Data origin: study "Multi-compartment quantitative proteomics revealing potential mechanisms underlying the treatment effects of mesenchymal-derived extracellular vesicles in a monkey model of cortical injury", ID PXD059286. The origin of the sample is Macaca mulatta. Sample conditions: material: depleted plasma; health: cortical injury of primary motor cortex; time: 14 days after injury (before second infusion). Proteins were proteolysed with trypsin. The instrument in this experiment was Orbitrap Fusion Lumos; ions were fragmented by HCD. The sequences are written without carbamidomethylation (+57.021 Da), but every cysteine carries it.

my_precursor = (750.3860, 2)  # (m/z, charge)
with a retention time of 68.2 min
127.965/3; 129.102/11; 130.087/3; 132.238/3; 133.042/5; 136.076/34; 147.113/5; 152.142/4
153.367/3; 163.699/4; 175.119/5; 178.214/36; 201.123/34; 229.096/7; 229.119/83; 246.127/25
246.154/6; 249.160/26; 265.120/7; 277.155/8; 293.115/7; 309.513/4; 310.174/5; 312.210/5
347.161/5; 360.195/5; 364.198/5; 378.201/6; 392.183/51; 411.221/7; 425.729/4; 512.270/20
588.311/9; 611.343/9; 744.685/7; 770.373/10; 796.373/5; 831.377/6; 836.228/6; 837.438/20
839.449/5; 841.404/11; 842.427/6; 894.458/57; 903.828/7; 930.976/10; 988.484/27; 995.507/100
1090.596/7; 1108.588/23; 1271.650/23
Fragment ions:
y1 147.113
y2 310.174
y3 411.221
y4 512.270
y5 611.343
y7 837.438
y8 894.458
y9 995.507
y10 1108.588
y11 1271.650
b2 229.119
b3 392.183
b9 988.484
y1-H2O 129.102
y1-NH3 130.087
y10-H2O 1090.596
b5-H2O 588.311
a2 201.123
int(YI-CO) 249.160
int(TY) 265.120
int(YI) 277.155
int(EY) 293.115
int(YIT-H2O) 360.195
int(YIT) 378.201
immonium Y 136.076
Sequences that fit:
1. VEYITGPEVTTYK	99%
Mods: none
Mass error: +1.3 ppm
Bond coverage: 10 of 12
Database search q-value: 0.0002